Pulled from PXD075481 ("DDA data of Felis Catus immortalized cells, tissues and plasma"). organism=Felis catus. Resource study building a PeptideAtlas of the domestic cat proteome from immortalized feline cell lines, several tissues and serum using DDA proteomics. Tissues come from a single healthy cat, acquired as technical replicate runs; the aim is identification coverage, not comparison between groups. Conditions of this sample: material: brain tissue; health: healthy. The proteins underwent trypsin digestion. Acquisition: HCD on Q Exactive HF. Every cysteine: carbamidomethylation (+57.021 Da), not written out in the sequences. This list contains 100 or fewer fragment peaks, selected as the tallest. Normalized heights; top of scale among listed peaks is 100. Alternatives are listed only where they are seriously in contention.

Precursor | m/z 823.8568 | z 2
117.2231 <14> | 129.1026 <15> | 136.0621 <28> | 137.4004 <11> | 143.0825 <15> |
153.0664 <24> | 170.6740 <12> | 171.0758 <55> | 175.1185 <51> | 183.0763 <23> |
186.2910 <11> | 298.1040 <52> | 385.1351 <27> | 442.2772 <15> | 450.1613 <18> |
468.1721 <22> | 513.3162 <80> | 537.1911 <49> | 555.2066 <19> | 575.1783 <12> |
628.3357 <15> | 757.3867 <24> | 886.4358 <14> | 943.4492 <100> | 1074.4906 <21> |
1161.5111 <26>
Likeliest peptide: [-17.0265]-QADSTSMGEEDAGPLR (0.99)
Modified residues: cyclisation to pyroglutamate on the N-terminus
Molecular formula: C65H103N19O29S
Calculated mass: 1645.6890 Da
Precursor error: +6.1 ppm
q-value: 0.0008
Protein match: G protein-regulated inducer of neurite outgrowth C-terminal domain-containing protein (GPRIN1, A0ABI7ZHQ7)
Position in protein: 119-134
Identified fragments:
y1	175.1185
b2	183.0763
b3	298.1040
b4	385.1351
y4	442.2772
b5-H2O	468.1721
y5	513.3162
b6-H2O	555.2066
y6	628.3357
y7	757.3867
y8	886.4358
y9	943.4492
y10	1074.4906
y11	1161.5111